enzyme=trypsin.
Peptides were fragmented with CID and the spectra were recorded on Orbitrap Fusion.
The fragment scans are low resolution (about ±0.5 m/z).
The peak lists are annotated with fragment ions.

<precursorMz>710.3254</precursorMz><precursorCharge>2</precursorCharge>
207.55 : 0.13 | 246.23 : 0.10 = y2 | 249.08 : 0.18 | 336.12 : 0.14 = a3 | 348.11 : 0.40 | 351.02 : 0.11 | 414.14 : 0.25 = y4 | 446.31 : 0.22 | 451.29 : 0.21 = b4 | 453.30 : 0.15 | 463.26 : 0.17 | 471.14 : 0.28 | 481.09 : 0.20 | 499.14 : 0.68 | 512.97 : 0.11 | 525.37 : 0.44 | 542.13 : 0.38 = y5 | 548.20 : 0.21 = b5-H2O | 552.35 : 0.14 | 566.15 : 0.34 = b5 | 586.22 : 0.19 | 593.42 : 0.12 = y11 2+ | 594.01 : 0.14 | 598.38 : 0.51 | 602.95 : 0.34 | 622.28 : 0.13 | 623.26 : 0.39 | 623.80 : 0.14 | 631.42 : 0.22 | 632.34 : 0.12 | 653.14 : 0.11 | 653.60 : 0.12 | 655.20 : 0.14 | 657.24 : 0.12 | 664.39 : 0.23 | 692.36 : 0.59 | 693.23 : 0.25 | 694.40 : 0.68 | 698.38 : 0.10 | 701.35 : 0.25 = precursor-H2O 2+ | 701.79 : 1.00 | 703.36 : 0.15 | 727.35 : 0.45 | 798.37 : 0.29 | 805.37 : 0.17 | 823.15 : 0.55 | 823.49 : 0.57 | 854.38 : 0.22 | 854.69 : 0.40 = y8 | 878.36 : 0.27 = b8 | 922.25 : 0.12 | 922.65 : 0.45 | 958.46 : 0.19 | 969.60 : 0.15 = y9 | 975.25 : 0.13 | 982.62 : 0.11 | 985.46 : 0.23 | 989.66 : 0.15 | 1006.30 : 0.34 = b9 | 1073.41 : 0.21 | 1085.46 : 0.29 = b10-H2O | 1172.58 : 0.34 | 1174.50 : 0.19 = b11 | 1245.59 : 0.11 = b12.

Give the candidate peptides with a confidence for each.
FSESDPSQQPAAR - high, 99%

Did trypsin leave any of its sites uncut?
None present.

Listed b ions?
b4, b5, b8, b9, b11 and b12.